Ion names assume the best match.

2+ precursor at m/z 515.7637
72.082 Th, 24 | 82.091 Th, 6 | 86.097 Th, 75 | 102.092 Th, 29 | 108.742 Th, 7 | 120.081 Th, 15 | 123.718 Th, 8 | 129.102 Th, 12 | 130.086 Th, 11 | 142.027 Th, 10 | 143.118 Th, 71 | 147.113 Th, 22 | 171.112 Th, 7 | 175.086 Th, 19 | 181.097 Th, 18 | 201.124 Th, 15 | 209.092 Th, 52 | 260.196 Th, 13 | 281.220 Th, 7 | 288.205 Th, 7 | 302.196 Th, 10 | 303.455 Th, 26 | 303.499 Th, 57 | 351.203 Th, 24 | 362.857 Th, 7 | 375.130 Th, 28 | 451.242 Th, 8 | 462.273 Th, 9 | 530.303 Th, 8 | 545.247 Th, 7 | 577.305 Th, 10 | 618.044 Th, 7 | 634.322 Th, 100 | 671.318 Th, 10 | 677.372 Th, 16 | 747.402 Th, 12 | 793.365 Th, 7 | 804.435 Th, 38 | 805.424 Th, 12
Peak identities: y1 = 147.113, y2 = 260.196, y3 = 462.273, y4 = 577.305, y5 = 634.322, y6 = 747.402, y7 = 804.435, y8^2+ = 451.242, y1-H2O = 129.102, y1-NH3 = 130.086, b2-H2O = 209.092, int. GL-CO = 143.118, int. GL = 171.112, int. GDW[+15.9949] = 375.130, imm L/I = 86.097
Rank 1: EPGLGDW[+15.9949]LK
ID confidence: fairly high
Could also be: none in contention
Calculated mass: 1029.5131 Da | Intensity explained: 57% | From protein: Pyruvate kinase (Pyk, O62619) | Protein positions: 478-486 | Protein's organism: Drosophila melanogaster | Measured neutral mass: 1029.513 Da

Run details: The biological source of the sample is Drosophila melanogaster. Conditions of this sample: material: cultured cells; medium: Schneider's Drosophila medium; time: 48 h. Proteins were subjected to digestion with trypsin. The fragmentation method was HCD, and the measurements were made on Q Exactive HF.